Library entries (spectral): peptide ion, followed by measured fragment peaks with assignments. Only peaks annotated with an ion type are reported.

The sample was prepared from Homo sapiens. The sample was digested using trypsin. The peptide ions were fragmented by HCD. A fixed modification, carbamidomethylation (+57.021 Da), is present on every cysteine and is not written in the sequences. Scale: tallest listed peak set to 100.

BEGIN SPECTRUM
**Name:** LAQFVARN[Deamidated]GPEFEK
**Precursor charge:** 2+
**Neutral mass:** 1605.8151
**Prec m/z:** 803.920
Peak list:
120.081|32.0 <imm(F)>, 129.103|41.1 <y1-H2O+>, 130.087|33.6 <y1-NH3+>, 147.113|52.6 <y1+>, 157.133|6.5 <a2+>,
185.129|6.7 <b2+>, 258.146|17.8 <y2-H2O+>, 276.159|14.7 <y2+>, 284.125|13.5 <internal GPE>, 313.187|43.9 <b3+>,
423.223|34.0 <y3+>, 649.319|8.7 <y5+>, 706.343|84.3 <y6+>, 786.460|15.5 <b7+>, 821.364|14.3 <y7+>,
901.490|100.0 <b8+>, 977.479|11.0 <y8+>, 1184.623|26.2 <b11+>, 1294.647|11.6 <y11+>
END SPECTRUM
How sure: 0.99

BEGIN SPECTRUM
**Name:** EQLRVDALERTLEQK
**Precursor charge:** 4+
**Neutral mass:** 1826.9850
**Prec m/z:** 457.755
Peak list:
101.072|16.2 <imm(Q)>, 102.056|19.5 <a1+>, 112.088|13.1 <imm(R-NH3)>, 129.103|86.5 <y1-H2O+>, 130.087|29.8 <y1-NH3+>,
147.113|65.5 <y1+>, 215.103|11.5 <internal VD>, 240.098|65.8 <b2-H2O+>, 255.145|17.7 <b4-H2O++>, 257.162|19.5 <y2-H2O+>,
258.145|34.1 <y2-NH3+>, 275.172|20.8 <y2+>, 353.182|14.5 <b3-H2O+>, 371.202|33.6 <b6++>, 443.244|4.3 <y7-H2O++>,
452.250|38.8 <y7++>, 484.288|12.6 <internal LRVD>, 486.608|100.0 <y12+++>, 508.791|39.7 <y8++>, 509.286|77.1 <b4-H2O+>,
524.304|85.0 <y13+++>, 535.794|7.6 <y9-NH3++>, 544.310|63.8 <y9++>, 566.993|12.9 <y14+++>, 601.824|40.3 <y10++>,
642.849|10.8 <y11-NH3++>, 651.358|13.2 <y11++>, 656.359|31.9 <b11++>, 704.386|10.4 <b12-NH3++>, 712.900|16.9 <b12++>,
723.376|18.1 <b6-H2O+>
END SPECTRUM
How sure: 0.99

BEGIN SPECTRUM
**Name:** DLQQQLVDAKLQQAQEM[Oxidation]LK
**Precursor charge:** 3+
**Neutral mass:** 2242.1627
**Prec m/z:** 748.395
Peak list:
129.103|18.9 <y1-H2O+>, 147.113|7.6 <y1+>, 201.124|100.0 <a2+>, 229.118|40.7 <b2+>, 328.188|4.2 <internal LVD>,
339.167|12.0 <b3-H2O+>, 357.177|31.2 <b3+>, 385.183|7.1 <internal QQQ>, 407.232|8.3 <y3+>, 414.237|6.9 <internal VDAK>,
468.211|8.1 <b4-NH3+>, 485.237|28.7 <b4+>, 536.277|14.1 <y4+>, 596.273|11.7 <b5-NH3+>, 613.295|18.9 <b5+>,
652.355|9.5 <y11++>, 664.332|23.0 <y5+>, 709.869|17.8 <y12++>, 710.369|19.4 <y12++ isotope>, 726.382|20.8 <b6+>,
735.368|23.0 <y6+>, 759.403|18.9 <y13++>, 759.905|21.7 <y13++ isotope>, 815.950|21.5 <y14++>, 846.409|11.7 <y7-NH3+>,
863.432|17.0 <y7+>, 871.464|10.7 <y15-NH3++>, 879.975|11.1 <y15++>, 935.495|12.9 <y16-NH3++>, 944.007|8.3 <y16++>,
944.505|13.0 <y16++ isotope>, 999.517|8.6 <y17-NH3++>, 1104.576|16.2 <y9+>
END SPECTRUM
How sure: 0.99

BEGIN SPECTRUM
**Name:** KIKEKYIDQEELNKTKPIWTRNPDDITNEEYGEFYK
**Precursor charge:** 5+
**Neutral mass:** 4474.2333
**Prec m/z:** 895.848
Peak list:
102.055|20.3 <imm(E)>, 120.080|15.7 <imm(F)>, 129.102|100.0 <y1-H2O+>, 136.075|38.1 <imm(Y)>, 147.112|16.7 <y1+>,
242.185|9.8 <b2+>, 310.174|23.9 <y2+>, 452.283|7.6 <b7++>, 457.241|18.5 <y3+>, 509.795|16.8 <b8++>,
573.825|6.1 <b9++>, 638.348|8.7 <b10++>, 643.304|39.1 <y5+>, 663.701|17.2 <b16+++>, 664.036|27.8 <b16+++ isotope>,
702.864|6.8 <b11++>, 806.367|57.5 <y6+>, 816.425|7.2 <b13++>, 871.957|7.1 <b14-NH3++>, 880.466|8.1 <b14++>,
892.248|7.4 <prec-H2O^5>, 892.441|44.6 <prec-NH3^5>, 892.640|99.0 <prec-NH3^5 isotope>, 892.841|92.8 <prec-NH3^5 2nd isotope>, 893.039|64.0 <prec-NH3^5 3rd isotope>,
931.001|11.3 <b15++>, 935.409|36.1 <y7+>, 986.818|6.3 <y24+++>, 995.050|12.6 <b16++>, 1018.584|10.6 <b8+>,
1028.545|19.6 <b25+++>, 1046.443|6.5 <y8-H2O+>, 1064.449|20.8 <y8+>, 1099.912|13.7 <b27+++>, 1137.935|11.5 <b28+++>,
1178.494|24.4 <y9+>, 1180.928|7.6 <b29+++>, 1223.943|7.8 <b30+++>, 1235.562|9.3 <y20-NH3++>, 1244.077|30.0 <y20++>,
1279.526|10.2 <y10+>
END SPECTRUM
How sure: 0.99